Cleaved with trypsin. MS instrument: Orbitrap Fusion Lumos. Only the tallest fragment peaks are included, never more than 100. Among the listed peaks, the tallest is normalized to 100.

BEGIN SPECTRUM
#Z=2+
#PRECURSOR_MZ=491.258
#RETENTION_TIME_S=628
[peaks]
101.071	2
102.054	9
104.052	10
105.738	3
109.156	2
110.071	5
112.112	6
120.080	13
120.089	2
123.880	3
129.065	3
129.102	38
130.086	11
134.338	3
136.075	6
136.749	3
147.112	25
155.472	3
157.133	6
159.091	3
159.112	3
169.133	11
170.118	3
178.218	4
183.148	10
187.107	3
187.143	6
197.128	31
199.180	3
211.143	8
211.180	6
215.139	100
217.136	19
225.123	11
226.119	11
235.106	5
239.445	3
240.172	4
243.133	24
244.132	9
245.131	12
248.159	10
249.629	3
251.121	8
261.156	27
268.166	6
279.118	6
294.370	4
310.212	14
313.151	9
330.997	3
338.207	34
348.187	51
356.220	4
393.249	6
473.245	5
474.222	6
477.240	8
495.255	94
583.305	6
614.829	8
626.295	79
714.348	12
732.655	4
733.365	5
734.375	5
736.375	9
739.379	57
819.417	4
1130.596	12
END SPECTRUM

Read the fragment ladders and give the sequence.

The neutral mass calculated from the precursor m/z 491.258 and charge 2+ is 980.501 Da.

y ions, from the C-terminus, starting at water plus a proton (19.018):
y1 147.112: +128.094 = K
y2 261.156: +114.044 = N
y3 348.187: +87.031 = S
y4 495.255: +147.068 = F
y5 626.295: +131.040 = M
y6 739.379: +113.084 = L/I
MH+ exceeds the last y ion by 242.13, corresponding to a gap that may be E + L/I, or K + N (this step gives no order)

The b ions, taken from the N-terminus, build up from a proton (1.007):
b2 243.133: +242.126 = a gap that may be E + L/I, or K + N (this step gives no order)
b3 356.220: +113.087 = L/I

From these steps alone: <gap 242.126>LMFSNK. Mass does not tell L from I, so L stands for either.

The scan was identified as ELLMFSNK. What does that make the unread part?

242.126 = EL (calculated 242.127)
Whole peptide: calculated 980.500 Da, measured 980.501.

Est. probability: 0.99
Peak assignments: 102.054 a1 | 104.052 immonium M | 120.080 immonium F | 129.102 y1-H2O | 130.086 y1-NH3 | 147.112 y1 | 215.139 a2 | 217.136 LM-CO internal | 225.123 b2-H2O | 235.106 FS internal | 243.133 b2 | 244.132 y2-NH3 | 245.131 LM internal | 251.121 MF-CO internal | 261.156 y2 | 279.118 MF internal | 338.207 b3-H2O | 348.187 y3 | 356.220 b3 | 477.240 y4-H2O | 495.255 y4 | 626.295 y5 | 739.379 y6